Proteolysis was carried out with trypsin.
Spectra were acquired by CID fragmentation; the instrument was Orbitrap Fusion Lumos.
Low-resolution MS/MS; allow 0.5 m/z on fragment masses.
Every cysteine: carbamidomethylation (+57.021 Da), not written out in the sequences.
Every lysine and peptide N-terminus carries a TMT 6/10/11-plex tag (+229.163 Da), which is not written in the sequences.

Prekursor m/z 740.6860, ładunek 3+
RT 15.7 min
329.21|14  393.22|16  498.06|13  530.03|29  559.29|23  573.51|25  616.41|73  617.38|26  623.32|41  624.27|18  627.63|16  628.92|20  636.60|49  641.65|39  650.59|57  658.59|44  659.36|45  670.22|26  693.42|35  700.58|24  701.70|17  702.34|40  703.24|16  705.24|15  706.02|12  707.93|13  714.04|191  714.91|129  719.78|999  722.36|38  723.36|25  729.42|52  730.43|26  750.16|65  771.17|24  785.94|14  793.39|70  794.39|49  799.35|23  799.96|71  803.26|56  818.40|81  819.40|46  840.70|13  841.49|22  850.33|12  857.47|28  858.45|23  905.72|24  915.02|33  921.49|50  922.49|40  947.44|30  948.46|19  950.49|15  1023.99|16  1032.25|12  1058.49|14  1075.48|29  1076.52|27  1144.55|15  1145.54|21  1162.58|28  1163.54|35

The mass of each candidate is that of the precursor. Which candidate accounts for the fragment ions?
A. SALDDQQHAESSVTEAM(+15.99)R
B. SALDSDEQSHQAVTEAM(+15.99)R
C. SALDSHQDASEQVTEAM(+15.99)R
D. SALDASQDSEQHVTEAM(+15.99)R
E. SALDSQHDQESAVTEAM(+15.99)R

B

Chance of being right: 0.99
Assignments: [(616.41, "b4"), (617.38, "b4 M+1"), (623.32, "y5"), (624.27, "y5 M+1"), (714.04, "b11^2"), (722.36, "y6"), (793.39, "y7"), (818.40, "b6"), (819.40, "b6 M+1"), (921.49, "y8"), (947.44, "b7"), (948.46, "b7 M+1"), (1075.48, "b8"), (1145.54, "y10"), (1162.58, "b9")]